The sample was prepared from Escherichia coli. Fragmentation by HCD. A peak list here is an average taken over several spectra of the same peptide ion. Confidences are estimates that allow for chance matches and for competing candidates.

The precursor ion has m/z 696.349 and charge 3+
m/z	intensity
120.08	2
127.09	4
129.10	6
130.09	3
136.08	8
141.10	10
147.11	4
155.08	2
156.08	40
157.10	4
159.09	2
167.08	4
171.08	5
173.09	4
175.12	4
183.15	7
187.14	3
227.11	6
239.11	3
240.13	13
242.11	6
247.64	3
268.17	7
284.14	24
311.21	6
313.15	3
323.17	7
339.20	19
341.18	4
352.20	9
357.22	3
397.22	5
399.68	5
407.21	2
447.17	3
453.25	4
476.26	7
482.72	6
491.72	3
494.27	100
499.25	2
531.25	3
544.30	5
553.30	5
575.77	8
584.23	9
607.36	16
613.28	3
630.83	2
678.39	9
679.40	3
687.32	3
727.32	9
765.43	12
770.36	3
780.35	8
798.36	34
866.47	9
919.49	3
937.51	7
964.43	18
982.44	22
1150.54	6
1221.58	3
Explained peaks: 156.08: y1 +H | 227.11: y2 +A | 284.14: y3 +G | 397.22: y4 +I | 494.27: y5 +P | 247.64: y5 2+ | 607.36: y6 +I | 678.39: y7 +A | 765.43: y8 +S | 866.47: y9 +T | 937.51: y10 +A | 553.30: y12 2+ +PA | 352.20: b3 +TIH | 453.25: b4 +T | 613.28: b5 +C[+57.0215] | 727.32: b6 +N | 798.36: b7 +A | 399.68: b7 2+ | 982.44: b9 +PS | 491.72: b9 2+ | 1150.54: b11 +PA | 575.77: b11 2+ | 1221.58: b12 +A | 919.49: y10-H2O | 544.30: y12-H2O 2+ | 780.35: b7-H2O | 964.43: b9-H2O | 482.72: b9-H2O 2+ | 531.25: b10-H2O 2+ | 187.14: a2 | 770.36: a7 | 155.08: int AT-H2O | 173.09: int AT | 239.11: int HT | 240.13: int PAA | 268.17: int PIG | 339.20: int PIGA | 341.18: int PAAT | 447.17: int TC[+57.0215]NA | 499.25: int PAATSA | 679.40: y7 13C
Assignment: TIHTC[+57.0215]NAPSPAATSAIPIGAH, 0.99
Elemental formula: C89H143N27O29S
Theoretical neutral mass: 2086.0266 Da
Cleavages seen: 16 of 20
From protein: L-2-hydroxyglutarate dehydrogenase (lhgD, P37339)
Residues: 368-388
Taxon: Escherichia coli
Residues whose order the peaks leave open: T1-H3, P8-S9, P10-A11